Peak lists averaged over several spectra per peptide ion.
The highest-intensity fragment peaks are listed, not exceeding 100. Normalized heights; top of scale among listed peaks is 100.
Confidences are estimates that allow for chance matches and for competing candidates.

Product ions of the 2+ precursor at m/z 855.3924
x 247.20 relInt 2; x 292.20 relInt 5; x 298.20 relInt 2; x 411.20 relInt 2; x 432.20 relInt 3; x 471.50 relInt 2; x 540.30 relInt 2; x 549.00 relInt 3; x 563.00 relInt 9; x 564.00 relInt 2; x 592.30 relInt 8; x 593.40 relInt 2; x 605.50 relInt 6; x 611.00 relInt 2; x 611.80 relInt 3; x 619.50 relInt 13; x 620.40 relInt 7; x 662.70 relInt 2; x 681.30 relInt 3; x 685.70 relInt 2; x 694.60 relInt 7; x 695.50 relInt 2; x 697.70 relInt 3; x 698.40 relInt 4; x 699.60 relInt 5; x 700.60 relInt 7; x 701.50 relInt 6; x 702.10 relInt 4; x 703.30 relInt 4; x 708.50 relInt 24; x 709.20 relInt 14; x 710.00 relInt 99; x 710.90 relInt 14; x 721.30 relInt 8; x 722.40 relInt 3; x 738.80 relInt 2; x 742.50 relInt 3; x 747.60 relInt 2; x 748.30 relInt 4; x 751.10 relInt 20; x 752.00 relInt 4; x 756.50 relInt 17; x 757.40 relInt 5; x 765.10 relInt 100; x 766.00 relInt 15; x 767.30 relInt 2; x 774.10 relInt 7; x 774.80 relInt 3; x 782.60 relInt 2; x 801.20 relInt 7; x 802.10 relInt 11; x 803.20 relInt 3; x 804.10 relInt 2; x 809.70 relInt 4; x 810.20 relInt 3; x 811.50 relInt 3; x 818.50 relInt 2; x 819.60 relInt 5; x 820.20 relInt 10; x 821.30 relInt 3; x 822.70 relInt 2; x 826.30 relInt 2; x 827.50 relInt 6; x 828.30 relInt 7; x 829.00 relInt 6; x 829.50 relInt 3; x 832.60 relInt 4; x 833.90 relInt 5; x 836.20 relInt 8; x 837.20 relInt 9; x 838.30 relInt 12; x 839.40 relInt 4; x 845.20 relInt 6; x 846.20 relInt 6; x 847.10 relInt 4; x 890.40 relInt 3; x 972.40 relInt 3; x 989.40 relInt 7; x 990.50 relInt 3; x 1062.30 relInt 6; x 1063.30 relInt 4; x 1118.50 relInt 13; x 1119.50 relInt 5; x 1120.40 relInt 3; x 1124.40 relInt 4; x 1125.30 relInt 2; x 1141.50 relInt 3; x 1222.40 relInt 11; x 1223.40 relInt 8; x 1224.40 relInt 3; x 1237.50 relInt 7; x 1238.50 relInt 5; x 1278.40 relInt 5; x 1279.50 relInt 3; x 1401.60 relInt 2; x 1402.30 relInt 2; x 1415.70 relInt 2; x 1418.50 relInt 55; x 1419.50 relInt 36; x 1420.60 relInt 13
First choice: YKPVC[Carbamidomethyl]NQVEC[Carbamidomethyl]HLY
P(correct): 0.99
Formula: C75H112N20O22S2
Calculated mass: 1708.7701 Da
Intensity explained: 53%
Bonds covered: 8 of 12
Peaks accounted for: {"432.20": "y3", "592.30": "y4", "721.30": "y5", "820.20": "y6", "1062.30": "y8", "1222.40": "y9", "1418.50": "y11", "710.00": "y11++", "292.20": "b2", "890.40": "b7", "989.40": "b8", "1118.50": "b9", "1278.40": "b10", "708.50": "b11++", "1401.60": "y11-NH3", "972.40": "b8-NH3", "765.10": "b12++ or y12-H2O++", "593.40": "y4 isotope", "722.40": "y5 isotope", "821.30": "y6 isotope", "990.50": "b8 isotope", "1063.30": "y8 isotope", "1119.50": "b9 isotope", "1223.40": "y9 isotope", "1279.50": "b10 isotope", "1419.50": "y11 isotope"}

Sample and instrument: Sample from Rattus norvegicus. The data were collected using CID fragmentation. Fragment tolerance: 0.5 m/z.